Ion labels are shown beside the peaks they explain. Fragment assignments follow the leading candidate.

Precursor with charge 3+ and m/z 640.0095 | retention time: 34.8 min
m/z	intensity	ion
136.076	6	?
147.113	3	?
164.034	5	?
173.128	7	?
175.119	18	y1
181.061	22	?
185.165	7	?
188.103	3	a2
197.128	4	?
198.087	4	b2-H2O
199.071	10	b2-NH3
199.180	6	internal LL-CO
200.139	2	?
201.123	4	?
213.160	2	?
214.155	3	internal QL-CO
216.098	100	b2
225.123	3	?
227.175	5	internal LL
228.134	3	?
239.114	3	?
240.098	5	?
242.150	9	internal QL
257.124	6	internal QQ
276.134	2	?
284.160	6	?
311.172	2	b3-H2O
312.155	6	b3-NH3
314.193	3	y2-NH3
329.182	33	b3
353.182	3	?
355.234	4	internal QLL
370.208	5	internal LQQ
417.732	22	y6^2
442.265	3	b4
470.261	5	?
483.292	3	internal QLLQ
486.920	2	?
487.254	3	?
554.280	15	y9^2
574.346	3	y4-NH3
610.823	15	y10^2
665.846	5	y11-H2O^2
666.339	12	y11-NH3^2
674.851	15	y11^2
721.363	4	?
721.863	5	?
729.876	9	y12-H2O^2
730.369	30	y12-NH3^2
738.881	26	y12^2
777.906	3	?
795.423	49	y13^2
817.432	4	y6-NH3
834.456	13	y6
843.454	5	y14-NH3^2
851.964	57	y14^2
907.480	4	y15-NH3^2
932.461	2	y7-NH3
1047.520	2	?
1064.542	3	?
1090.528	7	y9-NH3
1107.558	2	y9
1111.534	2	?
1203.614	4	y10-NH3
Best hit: SQLLQQLGTDNEFIRR
Posterior probability: 99%
Alternatives: n/a
Mods: none
Monoisotopic mass: 1917.0068 Da
Mass error: -0.1 ppm
From protein: Glycine dehydrogenase (decarboxylating) (gcvP, B6ES35)
Taxon: Aliivibrio salmonicida

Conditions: Source organism: Aliivibrio salmonicida LFI1238. Sample details: strain: LFI1238; medium: minimal medium with 1% beta-chitin as sole carbon source; time: mid-exponential phase. For digestion, trypsin was used. Instrument and fragmentation method: Q Exactive, HCD.